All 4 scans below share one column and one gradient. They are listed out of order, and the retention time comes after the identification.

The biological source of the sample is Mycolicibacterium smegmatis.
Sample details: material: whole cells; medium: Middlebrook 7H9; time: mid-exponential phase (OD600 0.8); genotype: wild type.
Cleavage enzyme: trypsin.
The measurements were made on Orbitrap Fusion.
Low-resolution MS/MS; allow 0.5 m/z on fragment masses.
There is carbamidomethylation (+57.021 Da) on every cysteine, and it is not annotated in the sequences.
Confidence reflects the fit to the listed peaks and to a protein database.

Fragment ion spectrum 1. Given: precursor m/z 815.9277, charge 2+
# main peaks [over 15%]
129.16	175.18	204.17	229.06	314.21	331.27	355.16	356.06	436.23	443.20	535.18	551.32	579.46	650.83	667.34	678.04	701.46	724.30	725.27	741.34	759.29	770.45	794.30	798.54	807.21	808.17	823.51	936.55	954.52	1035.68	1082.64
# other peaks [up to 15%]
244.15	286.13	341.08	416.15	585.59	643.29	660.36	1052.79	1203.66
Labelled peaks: 175.18 (y(1)), 314.21 (y(2)-NH3 or b(3)-NH3), 331.27 (y(2) or b(3)), 443.20 (y(3)-NH3), 551.32 (a(5)), 579.46 (b(5)), 650.83 (y(11)++ or b(12)++), 660.36 (b(6)-H2O), 667.34 (y(5)-NH3), 741.34 (y(6)), 759.29 (y(13)++), 807.21 (precursor-H2O++), 823.51 (y(7)-NH3), 936.55 (y(8)-NH3), 1035.68 (y(9)-NH3), 1052.79 (y(9))
Assignment: LGCTFVIVGHSERR
Confidence: 0.99
Could also be: -
Elution time: 33.6 minutes

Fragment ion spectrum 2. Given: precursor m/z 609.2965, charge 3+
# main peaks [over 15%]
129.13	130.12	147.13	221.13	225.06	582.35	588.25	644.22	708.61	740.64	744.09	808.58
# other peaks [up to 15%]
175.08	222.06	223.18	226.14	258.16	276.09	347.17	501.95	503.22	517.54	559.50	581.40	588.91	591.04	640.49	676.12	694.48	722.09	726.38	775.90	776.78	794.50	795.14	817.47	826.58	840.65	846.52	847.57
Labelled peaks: 129.13 (y(1)-H2O), 147.13 (y(1)), 258.16 (y(2)-H2O), 276.09 (y(2)), 347.17 (y(3)), 517.54 (b(8)++ or y(9)-H2O++), 591.04 (b(9)++), 640.49 (b(10)++), 676.12 (b(11)++), 740.64 (b(12)++), 775.90 (b(13)++), 840.65 (b(14)++)
Assignment: ARLDRYEEM[+15.9949]VAEAEK
Confidence: 0.99
Could also be: -
Elution time: 33.8 minutes

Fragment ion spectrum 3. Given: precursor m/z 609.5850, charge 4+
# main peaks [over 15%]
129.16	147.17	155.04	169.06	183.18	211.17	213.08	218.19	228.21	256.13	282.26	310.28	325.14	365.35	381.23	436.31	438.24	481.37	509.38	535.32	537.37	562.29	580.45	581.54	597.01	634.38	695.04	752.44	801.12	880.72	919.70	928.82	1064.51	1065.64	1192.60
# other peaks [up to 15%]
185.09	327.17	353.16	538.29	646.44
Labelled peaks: 129.16 (y(1)-H2O), 147.17 (y(1)), 183.18 (b(2)-NH3 or y(3)++), 218.19 (y(2)), 365.35 (y(3)), 436.31 (y(4)), 481.37 (b(5)), 535.32 (y(5)), 580.45 (b(6)), 581.54 (b(6) isotope), 597.01 (y(11)++), 634.38 (y(6)), 646.44 (y(12)++), 695.04 (y(13)++), 752.44 (y(14)++), 801.12 (y(15)++), 919.70 (y(18)-H2O++), 928.82 (y(18)++), 1064.51 (y(10)), 1192.60 (y(11))
Assignment: AKAPLVPGTPDPVKDADEVVAFAK
Confidence: 0.99
Could also be: -
Elution time: 73.7 minutes

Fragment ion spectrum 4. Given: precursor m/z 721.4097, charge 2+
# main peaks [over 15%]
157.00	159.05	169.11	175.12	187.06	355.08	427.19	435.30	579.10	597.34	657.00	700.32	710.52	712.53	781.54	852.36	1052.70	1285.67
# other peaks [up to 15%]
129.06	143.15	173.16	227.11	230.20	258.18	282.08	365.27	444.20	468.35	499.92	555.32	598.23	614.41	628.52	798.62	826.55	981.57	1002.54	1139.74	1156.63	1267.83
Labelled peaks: 159.05 (a(2)), 169.11 (b(2)-H2O), 175.12 (y(1)), 187.06 (b(2)), 258.18 (a(3)), 355.08 (b(4)-H2O), 427.19 (y(3)-NH3 or b(5)-NH3), 435.30 (y(8)++), 444.20 (b(5) or y(3)), 499.92 (y(9)++), 555.32 (b(6)-H2O), 579.10 (y(11)++), 597.34 (y(5)-NH3), 598.23 (y(5)-NH3 isotope), 614.41 (y(5)), 628.52 (y(12)++), 657.00 (y(13)++), 710.52 (y(6)-NH3), 712.53 (precursor-H2O++), 781.54 (y(7)-NH3), 798.62 (y(7)), 981.57 (y(9)-NH3), 1052.70 (y(10)-NH3), 1139.74 (y(11)-NH3), 1156.63 (y(11)), 1267.83 (b(13))
Assignment: EGVSAEAALGLLRR
Confidence: 0.99
Could also be: -
Elution time: 68.1 minutes